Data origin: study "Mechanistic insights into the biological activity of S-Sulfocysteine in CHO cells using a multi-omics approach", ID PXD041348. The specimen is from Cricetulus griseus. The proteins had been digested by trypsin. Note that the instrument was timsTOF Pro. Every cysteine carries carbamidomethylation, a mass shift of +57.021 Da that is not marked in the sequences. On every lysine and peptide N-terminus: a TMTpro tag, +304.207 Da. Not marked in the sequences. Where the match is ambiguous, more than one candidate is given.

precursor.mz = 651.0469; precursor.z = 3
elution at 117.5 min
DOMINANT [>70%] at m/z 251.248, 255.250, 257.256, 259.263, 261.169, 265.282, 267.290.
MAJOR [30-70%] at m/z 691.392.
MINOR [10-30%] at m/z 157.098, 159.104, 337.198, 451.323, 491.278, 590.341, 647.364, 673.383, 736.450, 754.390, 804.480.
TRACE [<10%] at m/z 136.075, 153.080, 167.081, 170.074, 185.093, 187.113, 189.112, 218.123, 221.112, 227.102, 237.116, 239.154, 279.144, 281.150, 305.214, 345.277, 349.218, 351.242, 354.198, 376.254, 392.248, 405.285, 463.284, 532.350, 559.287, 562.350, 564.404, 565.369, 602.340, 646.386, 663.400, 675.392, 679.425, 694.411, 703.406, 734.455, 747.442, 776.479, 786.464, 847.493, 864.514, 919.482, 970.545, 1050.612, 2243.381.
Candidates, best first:
  ADVTLPSVQGDLK	0.99
PTMs: only the fixed ones
Formula: C74[13C]14H149N17[15N]4O27
Cleavages seen: 11 of 12
Protein: Protein AHNAK2 isoform X2 (Ahnak2, A0A9J7FZR3)
Species: Cricetulus griseus
Neutral mass: 1950.119 Da
Annotation: 451.323 y(1); 564.404 y(2); 679.425 y(3); 736.450 y(4); 864.514 y(5); 1050.612 y(7); 376.254 b(1); 491.278 b(2); 590.341 b(3); 691.392 b(4); 804.480 b(5); 847.493 y(5)-NH3; 673.383 b(4)-H2O; 786.464 b(5)-H2O; 970.545 b(7)-H2O; 463.284 a(2); 562.350 a(3); 663.400 a(4); 776.479 a(5); 305.214 intact tag